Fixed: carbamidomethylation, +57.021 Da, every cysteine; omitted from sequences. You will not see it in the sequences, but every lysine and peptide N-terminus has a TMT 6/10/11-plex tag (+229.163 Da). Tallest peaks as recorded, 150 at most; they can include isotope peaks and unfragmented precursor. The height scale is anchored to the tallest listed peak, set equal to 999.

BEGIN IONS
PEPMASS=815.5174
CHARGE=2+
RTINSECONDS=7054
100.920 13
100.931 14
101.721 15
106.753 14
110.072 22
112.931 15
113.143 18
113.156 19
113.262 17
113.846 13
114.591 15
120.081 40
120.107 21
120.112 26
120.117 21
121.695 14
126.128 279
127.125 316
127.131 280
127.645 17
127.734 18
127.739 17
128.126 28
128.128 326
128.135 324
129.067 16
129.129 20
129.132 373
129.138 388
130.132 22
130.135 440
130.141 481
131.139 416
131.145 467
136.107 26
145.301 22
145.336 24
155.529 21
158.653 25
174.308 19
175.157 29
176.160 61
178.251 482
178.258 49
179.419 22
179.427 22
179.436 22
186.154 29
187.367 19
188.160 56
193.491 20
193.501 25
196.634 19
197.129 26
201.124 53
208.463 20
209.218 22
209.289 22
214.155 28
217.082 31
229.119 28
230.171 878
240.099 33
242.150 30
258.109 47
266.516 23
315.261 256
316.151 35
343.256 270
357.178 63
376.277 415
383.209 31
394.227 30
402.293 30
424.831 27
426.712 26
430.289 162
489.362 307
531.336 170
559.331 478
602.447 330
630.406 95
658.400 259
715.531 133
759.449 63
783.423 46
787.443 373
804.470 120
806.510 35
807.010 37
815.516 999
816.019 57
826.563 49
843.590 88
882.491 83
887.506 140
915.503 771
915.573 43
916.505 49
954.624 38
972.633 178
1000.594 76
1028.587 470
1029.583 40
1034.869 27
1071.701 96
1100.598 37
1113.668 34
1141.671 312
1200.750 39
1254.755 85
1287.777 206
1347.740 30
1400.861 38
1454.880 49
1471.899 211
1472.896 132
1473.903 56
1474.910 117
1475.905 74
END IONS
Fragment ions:
126.128 → tag reporter
127.125 → tag reporter
127.131 → tag reporter
128.126 → tag reporter
128.128 → tag reporter
128.135 → tag reporter
129.129 → tag reporter
129.132 → tag reporter
129.138 → tag reporter
130.132 → tag reporter
130.135 → tag reporter
130.141 → tag reporter
131.139 → tag reporter
131.145 → tag reporter
201.124 → EV-CO internal
214.155 → QI-CO internal
217.082 → SE internal
229.119 → EV internal
230.171 → whole tag
240.099 → EQ-H2O internal
242.150 → QI internal
258.109 → EQ internal
315.261 → a1
316.151 → SEV internal
343.256 → b1
357.178 → VEQ internal
376.277 → y1
402.293 → a2
430.289 → b2
489.362 → y2
531.336 → a3
559.331 → b3
602.447 → y3
630.406 → a4
658.400 → b4
715.531 → y4
759.449 → a5
787.443 → b5
806.510 → parent-H2O++
807.010 → parent-H2O++ isotope
815.516 → parent++
816.019 → parent++ isotope
826.563 → y5-NH3
843.590 → y5
887.506 → a6
915.503 → b6
916.505 → b6 isotope
954.624 → y6-H2O
972.633 → y6
1000.594 → a7
1028.587 → b7
1029.583 → b7 isotope
1071.701 → y7
1141.671 → b8
1200.750 → y8
1254.755 → b9
1287.777 → y9
First choice: LSEVEQILLK (almost certain, 99%)
Monoisotopic mass: 1629.0119 Da | Mass error: +5.1 ppm | Matched intensity: 82% | Bond coverage: 9 of 9 | Precursor neutral mass: 1629.020 Da

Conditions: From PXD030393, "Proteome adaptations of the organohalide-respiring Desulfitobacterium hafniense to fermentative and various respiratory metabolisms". Taxon: Desulfitobacterium hafniense DCB-2. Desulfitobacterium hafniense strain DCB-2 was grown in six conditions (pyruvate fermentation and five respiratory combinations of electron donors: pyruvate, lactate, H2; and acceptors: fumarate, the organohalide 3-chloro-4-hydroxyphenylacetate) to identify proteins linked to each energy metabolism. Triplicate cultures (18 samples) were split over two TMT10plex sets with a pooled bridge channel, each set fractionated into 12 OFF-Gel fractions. Proteolytic enzyme: trypsin. Recorded with HCD fragmentation (instrument: Orbitrap Fusion Lumos).